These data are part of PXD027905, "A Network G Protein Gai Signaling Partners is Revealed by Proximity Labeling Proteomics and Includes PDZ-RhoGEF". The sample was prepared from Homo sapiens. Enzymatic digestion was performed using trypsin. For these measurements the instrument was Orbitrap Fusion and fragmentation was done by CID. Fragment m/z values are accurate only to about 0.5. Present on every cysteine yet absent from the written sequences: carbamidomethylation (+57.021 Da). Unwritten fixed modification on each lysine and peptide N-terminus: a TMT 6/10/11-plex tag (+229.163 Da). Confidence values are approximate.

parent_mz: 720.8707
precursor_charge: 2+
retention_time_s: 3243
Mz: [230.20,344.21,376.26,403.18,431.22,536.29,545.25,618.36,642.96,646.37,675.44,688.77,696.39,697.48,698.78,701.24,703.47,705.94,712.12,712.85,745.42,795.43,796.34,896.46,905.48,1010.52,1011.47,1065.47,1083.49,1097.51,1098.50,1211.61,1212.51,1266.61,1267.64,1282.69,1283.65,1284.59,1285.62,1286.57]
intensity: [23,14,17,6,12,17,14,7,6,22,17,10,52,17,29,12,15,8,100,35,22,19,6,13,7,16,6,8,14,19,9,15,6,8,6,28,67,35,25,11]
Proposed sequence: NSNTVCCK
Certainty: 0.99
Modifications: only the fixed ones; Monoisotopic mass: 1439.7267 Da; Precursor error: +0.1 ppm; Share of listed intensity explained: 57%; Cleavages seen: 7 of 7; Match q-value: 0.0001; Protein match: Protein sprouty homolog 2 (SPRY2, O43597); Protein's organism: Homo sapiens
Peak identities: [(376.26, "y1"), (536.29, "y2"), (696.39, "y3"), (795.43, "y4"), (896.46, "y5"), (1010.52, "y6"), (1097.51, "y7"), (344.21, "b1"), (431.22, "b2"), (545.25, "b3"), (646.37, "b4"), (745.42, "b5"), (905.48, "b6"), (1065.47, "b7"), (403.18, "a2"), (618.36, "a4"), (712.12, "parent-H2O++"), (712.85, "parent-NH3++"), (697.48, "y3 isotope"), (796.34, "y4 isotope"), (1011.47, "y6 isotope"), (1098.50, "y7 isotope")]